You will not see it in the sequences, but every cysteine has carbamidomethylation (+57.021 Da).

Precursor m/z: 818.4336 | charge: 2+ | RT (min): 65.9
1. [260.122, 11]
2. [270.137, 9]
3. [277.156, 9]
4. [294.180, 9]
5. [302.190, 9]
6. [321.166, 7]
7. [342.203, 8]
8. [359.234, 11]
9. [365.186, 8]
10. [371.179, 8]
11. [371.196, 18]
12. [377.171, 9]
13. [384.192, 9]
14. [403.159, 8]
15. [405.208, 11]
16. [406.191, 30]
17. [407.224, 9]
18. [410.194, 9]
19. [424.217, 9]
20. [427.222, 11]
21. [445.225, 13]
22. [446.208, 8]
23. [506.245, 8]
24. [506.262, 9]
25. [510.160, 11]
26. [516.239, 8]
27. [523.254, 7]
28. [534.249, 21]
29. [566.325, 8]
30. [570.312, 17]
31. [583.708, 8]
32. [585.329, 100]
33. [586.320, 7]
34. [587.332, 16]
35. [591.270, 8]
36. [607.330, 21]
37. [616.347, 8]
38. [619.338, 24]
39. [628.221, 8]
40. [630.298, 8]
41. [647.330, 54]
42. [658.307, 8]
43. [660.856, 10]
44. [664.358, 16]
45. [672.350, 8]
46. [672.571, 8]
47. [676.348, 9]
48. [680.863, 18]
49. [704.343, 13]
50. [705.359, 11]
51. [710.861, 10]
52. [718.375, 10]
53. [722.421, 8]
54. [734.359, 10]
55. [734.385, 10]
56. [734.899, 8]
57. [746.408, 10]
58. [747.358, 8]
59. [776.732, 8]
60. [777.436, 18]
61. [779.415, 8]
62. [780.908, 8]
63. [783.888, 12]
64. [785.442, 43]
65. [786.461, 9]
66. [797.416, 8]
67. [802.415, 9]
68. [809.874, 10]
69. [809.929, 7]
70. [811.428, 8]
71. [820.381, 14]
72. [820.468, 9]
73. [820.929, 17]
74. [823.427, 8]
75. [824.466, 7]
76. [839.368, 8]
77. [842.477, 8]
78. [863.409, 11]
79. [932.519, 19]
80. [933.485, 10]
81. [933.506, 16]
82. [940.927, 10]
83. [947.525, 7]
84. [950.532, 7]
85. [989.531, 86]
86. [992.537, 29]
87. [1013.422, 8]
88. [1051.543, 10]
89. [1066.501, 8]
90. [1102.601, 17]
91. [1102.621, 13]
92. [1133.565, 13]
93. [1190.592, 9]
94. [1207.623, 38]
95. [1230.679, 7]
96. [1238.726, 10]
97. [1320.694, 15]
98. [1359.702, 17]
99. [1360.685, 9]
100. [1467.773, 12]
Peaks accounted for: y3 = 359.234, y5 = 585.329, y7 = 785.442, y8 = 932.519, y9 = 989.531, y10 = 1102.621, y11 = 1230.679, y12 = 1359.702, b2 = 277.156, b3 = 406.191, b4 = 534.249, b5 = 647.330, b6 = 704.343, b9 = 1051.543, y11-NH3^2 = 607.330, b4-H2O = 516.239, b5-NH3 = 630.298, a5 = 619.338, precursor-NH3^2 = 809.929, int. GFTV = 405.208
Sequence: YLEQLGFTVPELAR
Confidence: very high, 99%
Also possible: none found
Theoretical neutral mass: 1634.8668 Da | Error: -8.7 ppm | Backbone bonds with an ion: 8 of 13 | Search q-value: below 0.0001 | Neutral mass: 1634.853 Da | Residues whose order the peaks leave open: Y1-L2, T8-V9, P10-E11, L12-R14

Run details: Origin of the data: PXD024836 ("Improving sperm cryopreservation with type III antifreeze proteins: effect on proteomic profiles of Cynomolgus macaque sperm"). Recorded for this sample: organism: Macaca fascicularis; material: sperm. enzyme=trypsin. Tandem mass spectra were obtained on timsTOF Pro.